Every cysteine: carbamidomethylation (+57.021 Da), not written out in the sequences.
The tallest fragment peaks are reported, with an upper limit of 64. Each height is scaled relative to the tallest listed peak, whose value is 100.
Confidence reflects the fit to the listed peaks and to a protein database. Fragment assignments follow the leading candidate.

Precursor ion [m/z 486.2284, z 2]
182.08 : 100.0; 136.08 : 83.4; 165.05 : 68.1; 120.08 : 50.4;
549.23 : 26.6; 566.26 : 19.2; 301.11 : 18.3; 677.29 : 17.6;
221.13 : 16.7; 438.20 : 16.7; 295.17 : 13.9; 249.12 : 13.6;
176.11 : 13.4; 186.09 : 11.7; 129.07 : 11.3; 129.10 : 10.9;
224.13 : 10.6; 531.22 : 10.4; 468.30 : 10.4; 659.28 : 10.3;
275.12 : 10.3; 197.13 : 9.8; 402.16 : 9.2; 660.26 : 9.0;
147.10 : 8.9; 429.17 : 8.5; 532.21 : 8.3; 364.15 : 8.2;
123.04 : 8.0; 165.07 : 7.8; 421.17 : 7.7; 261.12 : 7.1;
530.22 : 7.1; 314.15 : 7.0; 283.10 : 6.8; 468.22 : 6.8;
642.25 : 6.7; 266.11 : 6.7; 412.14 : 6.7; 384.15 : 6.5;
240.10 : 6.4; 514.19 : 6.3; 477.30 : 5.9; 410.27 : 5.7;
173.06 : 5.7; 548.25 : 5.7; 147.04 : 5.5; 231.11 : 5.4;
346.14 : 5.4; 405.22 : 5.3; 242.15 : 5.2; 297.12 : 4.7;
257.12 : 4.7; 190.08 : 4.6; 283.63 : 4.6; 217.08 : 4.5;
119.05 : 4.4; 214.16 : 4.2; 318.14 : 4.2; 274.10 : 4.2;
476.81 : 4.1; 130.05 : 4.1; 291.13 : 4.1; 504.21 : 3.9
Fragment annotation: [(182.08, "y1"), (295.17, "y2"), (257.12, "b2"), (548.25, "b4"), (677.29, "b5"), (240.10, "b2-17"), (531.22, "b4-17"), (659.28, "b5-18"), (660.26, "b5-17"), (421.17, "QYE internal"), (549.23, "QQYE internal"), (136.08, "Imm-Y")]
Top candidate: QQQYELY
Probability: 50%
Not ruled out: QGSFQELY 15%; something else 35%

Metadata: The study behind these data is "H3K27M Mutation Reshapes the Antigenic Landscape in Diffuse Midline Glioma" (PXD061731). The material is from Homo sapiens. Sample conditions: strain: BT245; material: cells; genotype: H3K27M knockout (mutant H3F3A allele disrupted); health: diffuse midline glioma, H3K27-altered; treatment: untreated; medium: tumour stem medium; extract: HLA class I immunoprecipitation (W6/32). The peptides were measured without protease digestion. Fragmentation by HCD; spectra measured on Orbitrap Exploris 480.